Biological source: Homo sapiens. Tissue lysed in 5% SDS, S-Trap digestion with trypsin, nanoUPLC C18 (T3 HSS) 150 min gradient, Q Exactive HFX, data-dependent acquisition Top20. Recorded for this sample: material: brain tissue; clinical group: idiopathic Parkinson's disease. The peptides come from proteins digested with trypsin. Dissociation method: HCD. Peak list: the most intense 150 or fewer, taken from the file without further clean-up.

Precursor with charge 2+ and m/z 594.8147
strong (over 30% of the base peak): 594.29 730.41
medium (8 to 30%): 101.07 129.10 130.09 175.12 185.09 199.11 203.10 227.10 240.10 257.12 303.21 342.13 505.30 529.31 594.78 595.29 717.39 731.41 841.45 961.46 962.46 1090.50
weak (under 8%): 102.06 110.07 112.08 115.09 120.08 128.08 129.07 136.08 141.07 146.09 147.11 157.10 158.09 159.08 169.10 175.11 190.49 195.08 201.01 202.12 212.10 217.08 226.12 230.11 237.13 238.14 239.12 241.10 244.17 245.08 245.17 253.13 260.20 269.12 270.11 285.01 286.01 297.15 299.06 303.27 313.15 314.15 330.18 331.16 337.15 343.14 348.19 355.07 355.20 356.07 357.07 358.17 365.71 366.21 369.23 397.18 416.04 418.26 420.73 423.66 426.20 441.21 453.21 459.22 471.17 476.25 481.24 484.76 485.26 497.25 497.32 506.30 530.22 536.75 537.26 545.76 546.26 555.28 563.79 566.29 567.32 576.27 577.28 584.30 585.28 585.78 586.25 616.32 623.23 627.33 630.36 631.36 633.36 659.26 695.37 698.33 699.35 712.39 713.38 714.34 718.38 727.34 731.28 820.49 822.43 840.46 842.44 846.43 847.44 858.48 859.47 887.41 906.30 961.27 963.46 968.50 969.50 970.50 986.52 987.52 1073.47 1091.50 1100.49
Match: TTQQPQSGTLK
Assignment confidence: firm, 99%
Alternative assignments: nothing close
Formula: C49H85N15O19; Calculated mass: 1187.6146 Da; Error: +0.2 ppm; Bond coverage: 8 of 10; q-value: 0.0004; Organism: Homo sapiens; Observed mass: 1187.615 Da; Peptide ends: one end was not made by the enzyme; Order not shown by the fragments: G8-T9
Peak annotations: 147.11: y1 | 260.20: y2 | 418.26: y4 | 505.30: y5 | 633.36: y6 | 730.41: y7 | 365.71: y7++ | 858.48: y8 | 986.52: y9 | 203.10: b2 | 331.16: b3 | 459.22: b4 | 129.10: y1-H2O | 130.09: y1-NH3 | 616.32: y6-NH3 | 712.39: y7-H2O | 713.38: y7-NH3 | 840.46: y8-H2O | 841.45: y8-NH3 | 420.73: y8-H2O++ | 968.50: y9-H2O | 969.50: y9-NH3 | 484.76: y9-H2O++ | 185.09: b2-H2O | 313.15: b3-H2O | 441.21: b4-H2O | 175.11: a2 | 584.30: PQSGTL internal | 101.07: immonium Q | 366.21: y7++ isotope | 485.26: y9-H2O++ isotope | 506.30: y5 isotope | 731.41: y7 isotope | 842.44: y8-NH3 isotope | 859.47: y8 isotope | 970.50: y9-NH3 isotope | 987.52: y9 isotope